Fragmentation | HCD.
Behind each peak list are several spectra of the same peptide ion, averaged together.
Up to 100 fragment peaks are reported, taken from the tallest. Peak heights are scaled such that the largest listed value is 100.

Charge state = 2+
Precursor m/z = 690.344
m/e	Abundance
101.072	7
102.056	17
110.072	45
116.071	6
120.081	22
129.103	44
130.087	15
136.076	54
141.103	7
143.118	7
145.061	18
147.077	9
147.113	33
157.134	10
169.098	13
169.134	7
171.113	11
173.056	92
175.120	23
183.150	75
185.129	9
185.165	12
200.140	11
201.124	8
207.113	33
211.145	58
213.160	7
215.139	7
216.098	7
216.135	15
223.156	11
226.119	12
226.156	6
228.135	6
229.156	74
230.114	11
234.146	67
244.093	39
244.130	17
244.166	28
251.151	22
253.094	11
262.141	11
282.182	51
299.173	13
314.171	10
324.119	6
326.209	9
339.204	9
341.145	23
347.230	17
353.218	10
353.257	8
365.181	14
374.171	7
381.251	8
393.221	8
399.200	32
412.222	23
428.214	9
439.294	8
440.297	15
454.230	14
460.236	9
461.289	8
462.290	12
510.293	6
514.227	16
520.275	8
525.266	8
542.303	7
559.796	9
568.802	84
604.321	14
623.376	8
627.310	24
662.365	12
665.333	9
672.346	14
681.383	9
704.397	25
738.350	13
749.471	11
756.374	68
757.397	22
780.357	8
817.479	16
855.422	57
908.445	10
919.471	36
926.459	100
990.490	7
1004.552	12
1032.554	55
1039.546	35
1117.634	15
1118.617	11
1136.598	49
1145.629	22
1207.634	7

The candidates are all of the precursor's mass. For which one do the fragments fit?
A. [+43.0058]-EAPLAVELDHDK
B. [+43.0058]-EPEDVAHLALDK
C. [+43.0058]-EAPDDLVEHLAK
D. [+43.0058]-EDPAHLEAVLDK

The answer is A, [+43.0058]-EAPLAVELDHDK. Matched ions (b and y): 19 for A, 6 for B, 10 for C and 6 for D.

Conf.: very high
Fragment matches: 926.459 y8, 173.056 b1, 568.802 y10^2, 183.150 int PL-28, 211.145 int PL, 855.422 y7, 282.182 int APL, 1136.598 y10, 110.072 Imm-H, 129.103 y1-18, 244.093 b2, 1039.546 y9, 147.113 y1, 399.200 y3, 627.310 y5, 341.145 b3, 145.061 a1, 102.056 Imm-E, 244.130 y2-18, 514.227 y4, 130.087 y1-17, 604.321 y11^2, 454.230 b4, 738.350 y6-18, 169.098 int AP, 171.113 int AV, 262.141 y2, 253.094 int DH, 157.134 int LA-28, 353.218 int APLA, 908.445 y8-18, 185.129 int LA, 428.214 y7^2, 381.251 int PLAV, 525.266 b5, 623.376 int PLAVEL, 520.275 y9^2, 141.103 int AP-28, 216.098 a2, 1207.634 y11, 143.118 int AV-28, 510.293 int PLAVE